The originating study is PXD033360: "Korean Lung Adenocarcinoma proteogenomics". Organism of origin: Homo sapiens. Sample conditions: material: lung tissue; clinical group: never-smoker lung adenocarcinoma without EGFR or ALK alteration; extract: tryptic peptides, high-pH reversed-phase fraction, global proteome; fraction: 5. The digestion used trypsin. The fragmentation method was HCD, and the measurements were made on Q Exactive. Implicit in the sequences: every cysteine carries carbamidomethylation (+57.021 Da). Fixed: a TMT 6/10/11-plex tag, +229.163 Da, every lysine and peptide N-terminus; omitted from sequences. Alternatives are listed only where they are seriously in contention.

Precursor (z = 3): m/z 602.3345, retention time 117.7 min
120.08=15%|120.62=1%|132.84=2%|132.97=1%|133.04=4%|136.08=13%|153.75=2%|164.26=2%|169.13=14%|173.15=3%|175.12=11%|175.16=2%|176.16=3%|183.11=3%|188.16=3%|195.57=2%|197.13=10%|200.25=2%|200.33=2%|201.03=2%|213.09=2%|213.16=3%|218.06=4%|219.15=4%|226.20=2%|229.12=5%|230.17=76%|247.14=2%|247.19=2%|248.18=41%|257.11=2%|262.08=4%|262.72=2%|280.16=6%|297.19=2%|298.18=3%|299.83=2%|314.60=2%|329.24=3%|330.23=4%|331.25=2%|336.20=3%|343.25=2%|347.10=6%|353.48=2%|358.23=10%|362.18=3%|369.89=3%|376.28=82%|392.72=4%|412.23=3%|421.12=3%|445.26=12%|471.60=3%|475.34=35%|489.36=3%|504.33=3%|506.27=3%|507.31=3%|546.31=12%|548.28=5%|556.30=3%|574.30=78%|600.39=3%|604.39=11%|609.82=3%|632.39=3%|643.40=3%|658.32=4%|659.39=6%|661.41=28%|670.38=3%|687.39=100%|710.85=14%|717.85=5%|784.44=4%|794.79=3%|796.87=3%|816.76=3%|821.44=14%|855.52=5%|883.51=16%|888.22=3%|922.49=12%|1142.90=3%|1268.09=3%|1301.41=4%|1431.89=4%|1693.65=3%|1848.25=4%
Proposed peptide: QSELPVTCGEVK
Confidence: 0.99
Elemental formula: C72[13C]8H135N17[15N]2O25S
Calculated mass: 1803.9806 Da
Matched intensity: 69%
Bond coverage: 11 of 11
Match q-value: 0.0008
Neutral mass: 1803.982 Da
Fragment assignments: 687.39 = b4, 376.28 = y1, 574.30 = b3, 230.17 = tag ion, 475.34 = y2, 661.41 = y4, 883.51 = b6, 821.44 = y5, 169.13 = int. PV-CO, 546.31 = a3, 922.49 = y6, 445.26 = b2, 604.39 = y3, 197.13 = int. PV, 358.23 = b1, 347.10 = int. CGE, 659.39 = a4, 280.16 = int. PVT-H2O, 229.12 = int. EV, 855.52 = a6, 133.04 = imm(C(cam)), 262.08 = int. TC, 330.23 = a1, 784.44 = b5, 218.06 = int. CG, 298.18 = int. PVT, 643.40 = y4-H2O, 556.30 = b3-H2O